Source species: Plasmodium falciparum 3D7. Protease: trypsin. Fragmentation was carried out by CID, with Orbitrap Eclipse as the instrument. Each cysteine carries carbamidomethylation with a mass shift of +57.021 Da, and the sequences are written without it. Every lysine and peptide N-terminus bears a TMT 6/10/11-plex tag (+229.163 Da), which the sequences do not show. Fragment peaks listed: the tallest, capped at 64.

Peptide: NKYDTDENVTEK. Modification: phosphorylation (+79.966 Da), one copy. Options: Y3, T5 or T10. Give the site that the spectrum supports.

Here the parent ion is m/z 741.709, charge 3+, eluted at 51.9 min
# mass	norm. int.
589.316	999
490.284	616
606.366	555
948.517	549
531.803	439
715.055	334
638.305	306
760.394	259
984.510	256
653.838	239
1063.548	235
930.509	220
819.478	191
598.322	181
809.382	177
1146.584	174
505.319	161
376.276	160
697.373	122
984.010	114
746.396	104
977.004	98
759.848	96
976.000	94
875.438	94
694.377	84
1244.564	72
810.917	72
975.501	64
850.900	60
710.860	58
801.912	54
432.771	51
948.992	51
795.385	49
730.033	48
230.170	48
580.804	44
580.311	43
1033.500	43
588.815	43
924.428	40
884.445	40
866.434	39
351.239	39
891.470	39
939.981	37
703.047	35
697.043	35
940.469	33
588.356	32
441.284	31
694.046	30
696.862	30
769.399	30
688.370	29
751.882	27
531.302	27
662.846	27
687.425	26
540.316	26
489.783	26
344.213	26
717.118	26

The modification is assigned to T5: NKYDT[Phospho]DENVTEK. Agreement with b3++ at 432.771, b4++ at 490.284 and y8 at 1244.564 is found for T5 but not for Y3. The site that agrees with y3 at 606.366, b6++ at 638.305 and y6 at 948.517 is T5 and not T10.

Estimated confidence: 99%
Peak assignments:
- b6-H3PO4++, 589.316
- b4++, 490.284
- y3, 606.366
- y6, 948.517
- b5-H3PO4++, 531.803
- b6++, 638.305
- b9-H3PO4++, 760.394
- b7-H3PO4++, 653.838
- y7, 1063.548
- y6-H2O, 930.509
- y5, 819.478
- b9++, 809.382
- y8-H3PO4, 1146.584
- y2, 505.319
- y1, 376.276
- b8++, 759.848
- b11-H3PO4++, 875.438
- y8, 1244.564
- b10-H3PO4++, 810.917
- b10-H2O++, 850.900
- b8-H3PO4++, 710.860
- b3++, 432.771
- tag ion, 230.170
- b11++, 924.428
- b2++, 351.239
- y11-H3PO4++, 891.470
- y3-H2O, 588.356
- y4-H2O, 687.425
- b1, 344.213